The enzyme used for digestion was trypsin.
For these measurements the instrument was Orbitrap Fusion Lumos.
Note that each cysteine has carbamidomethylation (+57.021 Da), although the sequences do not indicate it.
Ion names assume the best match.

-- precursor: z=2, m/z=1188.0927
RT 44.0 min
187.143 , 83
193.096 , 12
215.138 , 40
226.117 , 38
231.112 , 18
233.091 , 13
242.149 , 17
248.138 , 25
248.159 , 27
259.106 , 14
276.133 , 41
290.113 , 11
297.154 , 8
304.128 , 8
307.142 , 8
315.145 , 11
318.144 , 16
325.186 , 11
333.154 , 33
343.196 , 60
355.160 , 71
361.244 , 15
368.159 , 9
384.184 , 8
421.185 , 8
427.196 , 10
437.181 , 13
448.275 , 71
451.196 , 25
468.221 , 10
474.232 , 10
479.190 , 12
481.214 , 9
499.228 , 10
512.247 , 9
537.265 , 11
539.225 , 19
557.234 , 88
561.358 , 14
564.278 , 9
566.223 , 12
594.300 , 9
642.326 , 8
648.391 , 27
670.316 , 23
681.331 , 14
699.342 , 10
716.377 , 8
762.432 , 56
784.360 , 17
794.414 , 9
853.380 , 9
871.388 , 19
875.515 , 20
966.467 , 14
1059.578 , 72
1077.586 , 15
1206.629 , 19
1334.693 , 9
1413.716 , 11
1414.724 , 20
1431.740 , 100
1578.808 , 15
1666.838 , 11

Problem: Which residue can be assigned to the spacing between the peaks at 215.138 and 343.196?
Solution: The distance between the peaks is 128.058, which fits the residue mass of glutamine (Q), 128.059.

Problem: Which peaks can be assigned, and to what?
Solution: 248.16 is y2, 361.24 is y3, 448.28 is y4, 561.36 is y5, 648.39 is y6, 762.43 is y7, 875.52 is y8, 1077.59 is y9, 1206.63 is y10, 1334.69 is y11, 1431.74 is y12, 716.38 is y12(2+), 1578.81 is y13, 215.14 is b2, 343.20 is b3, 1059.58 is y9-H2O, 1414.72 is y12-NH3, 325.19 is b3-H2O, 187.14 is a2, 226.12 is int. PQ, 242.15 is int. IQ, 248.14 is int. QF-CO, 276.13 is int. QF, 333.15 is int. QFG, 355.16 is int. PQE, 368.16 is int. FGY, 557.23 is int. PQEW[Oxidation], 670.32 is int. PQEW[Oxidation]I, 784.36 is int. PQEW[Oxidation]IN

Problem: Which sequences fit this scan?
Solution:
  TIQFGYSFPQEW[Oxidation]INSISLTK (0.90)

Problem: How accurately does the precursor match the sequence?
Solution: Calculated m/z 1188.0995 implies an error of -5.8 ppm.

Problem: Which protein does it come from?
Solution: SusC-like TonB-dependent receptor (Fjoh_1560, A5FJN2), residues 974 to 993.